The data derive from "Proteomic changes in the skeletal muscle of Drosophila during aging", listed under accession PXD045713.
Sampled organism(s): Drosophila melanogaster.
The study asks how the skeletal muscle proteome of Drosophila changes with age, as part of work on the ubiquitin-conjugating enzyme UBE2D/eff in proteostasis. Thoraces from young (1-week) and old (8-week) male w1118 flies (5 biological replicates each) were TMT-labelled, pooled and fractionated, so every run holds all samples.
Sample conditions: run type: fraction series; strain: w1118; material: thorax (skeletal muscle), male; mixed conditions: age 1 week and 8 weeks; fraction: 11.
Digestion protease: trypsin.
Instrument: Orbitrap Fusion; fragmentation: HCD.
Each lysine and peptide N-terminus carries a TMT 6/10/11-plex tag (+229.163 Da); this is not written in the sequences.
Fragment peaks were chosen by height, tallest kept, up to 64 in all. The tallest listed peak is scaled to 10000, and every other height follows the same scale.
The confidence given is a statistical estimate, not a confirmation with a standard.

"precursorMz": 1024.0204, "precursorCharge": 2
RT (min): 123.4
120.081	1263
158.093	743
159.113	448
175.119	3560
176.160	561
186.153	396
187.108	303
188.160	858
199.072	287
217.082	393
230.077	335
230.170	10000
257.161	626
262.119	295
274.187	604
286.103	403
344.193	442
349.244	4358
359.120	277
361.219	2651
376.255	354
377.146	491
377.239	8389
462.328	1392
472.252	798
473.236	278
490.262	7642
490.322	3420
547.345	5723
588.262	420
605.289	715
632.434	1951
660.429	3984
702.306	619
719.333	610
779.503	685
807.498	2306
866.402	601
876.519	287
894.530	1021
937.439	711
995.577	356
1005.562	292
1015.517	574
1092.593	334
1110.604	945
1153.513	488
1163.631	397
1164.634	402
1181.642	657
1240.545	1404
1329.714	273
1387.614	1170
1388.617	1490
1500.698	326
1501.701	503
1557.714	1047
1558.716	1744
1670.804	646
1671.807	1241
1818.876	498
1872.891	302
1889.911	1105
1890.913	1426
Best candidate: FLGLFSESAFNDESVR
Reliability: very strong, 99%
Runners-up: nothing close
Formula: C90[13C]4H140N21[15N]O29
Precursor mass error: +0.1 ppm
Explained intensity: 93%
Bond coverage: 14 of 15
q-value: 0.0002
Measured neutral mass: 2046.026 Da
Stretches of unproven order: E7-S8
Assignments:
F immonium	120.081
y1-NH3	158.093
SV-CO internal	159.113
y1	175.119
SV internal	187.108
SE-H2O internal	199.072
SE internal	217.082
ND internal	230.077
tag ion	230.170
y2-NH3	257.161
FN internal	262.119
y2	274.187
y3-NH3	344.193
a1	349.244
NDE internal	359.120
y3	361.219
FND internal	377.146
b1	377.239
a2	462.328
y4-H2O	472.252
y4-NH3	473.236
y4	490.262
b2	490.322
b3	547.345
y5-NH3	588.262
y5	605.289
a4	632.434
b4	660.429
y6-NH3	702.306
y6	719.333
a5	779.503
b5	807.498
y7	866.402
b6-H2O	876.519
b6	894.530
y8	937.439
b7-H2O	1005.562
precursor-NH3++	1015.517
b8-H2O	1092.593
b8	1110.604
y10	1153.513
b9-H2O	1163.631
b9-H2O isotope	1164.634
b9	1181.642
y11	1240.545
y12	1387.614
y12 isotope	1388.617
y13	1500.698
y13 isotope	1501.701
y14	1557.714
y14 isotope	1558.716
y15	1670.804
y15 isotope	1671.807